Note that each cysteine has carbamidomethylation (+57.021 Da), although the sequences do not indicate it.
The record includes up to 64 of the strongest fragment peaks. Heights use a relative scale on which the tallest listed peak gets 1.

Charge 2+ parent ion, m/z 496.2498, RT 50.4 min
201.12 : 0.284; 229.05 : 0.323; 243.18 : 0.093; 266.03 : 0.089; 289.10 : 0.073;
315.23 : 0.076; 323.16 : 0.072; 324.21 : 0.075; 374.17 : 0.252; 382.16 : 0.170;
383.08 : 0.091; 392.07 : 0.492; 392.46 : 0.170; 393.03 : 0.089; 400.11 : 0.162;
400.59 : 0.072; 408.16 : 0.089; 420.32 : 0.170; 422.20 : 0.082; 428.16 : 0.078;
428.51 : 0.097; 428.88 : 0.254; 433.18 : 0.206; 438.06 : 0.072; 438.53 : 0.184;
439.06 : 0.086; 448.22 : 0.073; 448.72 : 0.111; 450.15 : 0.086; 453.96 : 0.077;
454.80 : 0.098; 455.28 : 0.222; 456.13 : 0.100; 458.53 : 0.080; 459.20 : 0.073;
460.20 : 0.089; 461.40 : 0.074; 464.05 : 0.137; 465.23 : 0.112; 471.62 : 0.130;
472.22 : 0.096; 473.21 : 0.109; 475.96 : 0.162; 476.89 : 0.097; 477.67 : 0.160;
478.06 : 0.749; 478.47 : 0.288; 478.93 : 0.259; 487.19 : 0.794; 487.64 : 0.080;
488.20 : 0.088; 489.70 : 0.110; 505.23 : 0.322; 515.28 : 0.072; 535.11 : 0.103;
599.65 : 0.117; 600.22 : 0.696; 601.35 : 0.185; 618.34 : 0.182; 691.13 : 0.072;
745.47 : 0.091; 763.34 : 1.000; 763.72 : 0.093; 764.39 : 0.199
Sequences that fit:
* DLYILMSH [very strong]
PTMs: none | Elemental formula: C45H70N10O13S | Theoretical neutral mass: 990.4845 Da | Share of listed intensity explained: 35% | Bond coverage: 5 of 7 | Taxon: Mus musculus | Cleavage: one end was not made by the enzyme | Order not fixed by the main ion series: D1-L2, S7-H8
Ions assigned:
* 243.18 = y2+
* 600.22 = y5+
* 763.34 = y6+
* 382.16 = y6++
* 229.05 = b2+
* 392.07 = b3+
* 505.23 = b4+
* 618.34 = b5+
* 201.12 = a2+
* 374.17 = b3-H2O+ or y3+
* 601.35 = y5+ 13C

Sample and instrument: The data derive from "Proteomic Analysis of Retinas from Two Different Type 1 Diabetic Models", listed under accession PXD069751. The sample originates from Mus musculus. Sample details: material: retina. Digestion enzyme: trypsin. Note that the data were acquired on Orbitrap Eclipse with CID fragmentation. The fragment scans are low resolution (about ±0.5 m/z).